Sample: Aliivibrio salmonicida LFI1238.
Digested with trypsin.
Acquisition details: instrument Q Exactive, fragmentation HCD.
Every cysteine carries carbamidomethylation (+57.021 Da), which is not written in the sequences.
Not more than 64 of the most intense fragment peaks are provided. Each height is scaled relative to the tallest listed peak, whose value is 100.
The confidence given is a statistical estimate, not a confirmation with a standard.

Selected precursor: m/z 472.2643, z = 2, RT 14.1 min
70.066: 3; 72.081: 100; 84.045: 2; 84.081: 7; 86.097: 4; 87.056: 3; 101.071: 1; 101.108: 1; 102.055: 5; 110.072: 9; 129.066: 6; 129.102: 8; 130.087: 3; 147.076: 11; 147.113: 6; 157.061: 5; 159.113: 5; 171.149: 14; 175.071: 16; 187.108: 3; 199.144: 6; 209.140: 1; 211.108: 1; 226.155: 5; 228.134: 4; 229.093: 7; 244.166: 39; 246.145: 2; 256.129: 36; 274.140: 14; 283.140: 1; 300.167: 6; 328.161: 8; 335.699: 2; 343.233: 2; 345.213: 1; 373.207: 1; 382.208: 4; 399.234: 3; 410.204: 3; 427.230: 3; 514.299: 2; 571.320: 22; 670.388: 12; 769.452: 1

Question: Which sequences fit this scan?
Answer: SSVVGGNVPK
Conf.: firm, 99%

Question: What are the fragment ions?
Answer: [(147.11, "y1 +K"), (244.17, "y2 +P"), (343.23, "y3 +V"), (514.30, "y5 +GN"), (571.32, "y6 +G"), (670.39, "y7 +V"), (335.70, "y7^2+"), (769.45, "y8 +V"), (175.07, "b2 +SS"), (274.14, "b3 +V"), (373.21, "b4 +V"), (129.10, "y1-H2O"), (130.09, "y1-NH3"), (226.16, "y2-H2O"), (157.06, "b2-H2O"), (256.13, "b3-H2O"), (147.08, "a2"), (246.15, "a3"), (345.21, "a4"), (159.11, "internal SV-CO"), (171.15, "internal VV-CO"), (187.11, "internal SV"), (199.14, "internal VV"), (229.09, "internal GGN"), (328.16, "internal VGGN"), (70.07, "immonium P"), (72.08, "immonium V"), (84.08, "immonium K-NH3"), (87.06, "immonium N"), (101.11, "immonium K")]

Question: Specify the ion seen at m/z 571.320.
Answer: For m/z 571.320, the assignment is y6: the last 6 residues (GGNVPK), charge 1+.

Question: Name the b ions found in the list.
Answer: b2, b3 and b4.